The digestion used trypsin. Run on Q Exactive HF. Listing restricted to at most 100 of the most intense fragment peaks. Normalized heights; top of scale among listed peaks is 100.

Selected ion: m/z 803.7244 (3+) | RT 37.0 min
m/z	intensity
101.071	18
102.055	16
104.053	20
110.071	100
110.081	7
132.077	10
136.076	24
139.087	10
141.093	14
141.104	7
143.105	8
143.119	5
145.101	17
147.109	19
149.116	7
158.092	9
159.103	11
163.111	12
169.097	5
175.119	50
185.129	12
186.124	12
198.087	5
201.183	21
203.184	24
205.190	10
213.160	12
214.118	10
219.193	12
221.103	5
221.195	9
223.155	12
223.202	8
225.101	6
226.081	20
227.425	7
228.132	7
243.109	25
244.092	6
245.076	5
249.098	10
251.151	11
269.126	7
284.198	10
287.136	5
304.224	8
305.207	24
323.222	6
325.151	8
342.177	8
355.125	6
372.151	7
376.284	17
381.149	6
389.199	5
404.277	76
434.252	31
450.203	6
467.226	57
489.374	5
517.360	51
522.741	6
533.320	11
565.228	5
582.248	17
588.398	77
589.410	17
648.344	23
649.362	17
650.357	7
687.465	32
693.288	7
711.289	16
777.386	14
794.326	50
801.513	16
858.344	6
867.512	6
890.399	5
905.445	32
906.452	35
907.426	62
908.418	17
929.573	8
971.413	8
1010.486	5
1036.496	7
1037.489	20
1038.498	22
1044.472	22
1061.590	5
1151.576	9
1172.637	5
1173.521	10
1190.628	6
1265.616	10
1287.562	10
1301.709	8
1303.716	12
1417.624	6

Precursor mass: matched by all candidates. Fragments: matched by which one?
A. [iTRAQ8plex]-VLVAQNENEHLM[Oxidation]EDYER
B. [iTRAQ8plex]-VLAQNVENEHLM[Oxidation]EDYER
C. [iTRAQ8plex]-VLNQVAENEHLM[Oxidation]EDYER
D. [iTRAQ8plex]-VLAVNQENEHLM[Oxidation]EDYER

D.

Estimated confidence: secure
Peak annotations:
* 175.119 = y1
* 467.226 = y3
* 582.248 = y4
* 711.289 = y5
* 858.344 = y6
* 971.413 = y7
* 404.277 = b1
* 517.360 = b2
* 588.398 = b3
* 687.465 = b4
* 801.513 = b5
* 929.573 = b6
* 1172.637 = b8
* 1301.709 = b9
* 158.092 = y1-NH3
* 287.136 = y2-NH3
* 450.203 = y3-NH3
* 565.228 = y4-NH3
* 693.288 = y5-H2O
* 794.326 = y6-CH4SO
* 1044.472 = y8-CH4SO
* 1173.521 = y9-CH4SO
* 1287.562 = y10-CH4SO
* 905.445 = b13-H2O++
* 376.284 = a1
* 489.374 = a2
* 185.129 = LA internal
* 186.124 = VN-CO internal
* 214.118 = VN internal
* 223.155 = HL-CO internal
* 226.081 = EN-H2O internal
* 243.109 = NQ internal
* 244.092 = EN internal
* 245.076 = ED internal
* 251.151 = HL internal
* 284.198 = LAV internal
* 342.177 = VNQ internal
* 372.151 = NQE internal
* 381.149 = NEH internal
* 101.071 = imm Q
* 102.055 = imm E
* 104.053 = imm M
* 110.071 = imm H
* 136.076 = imm Y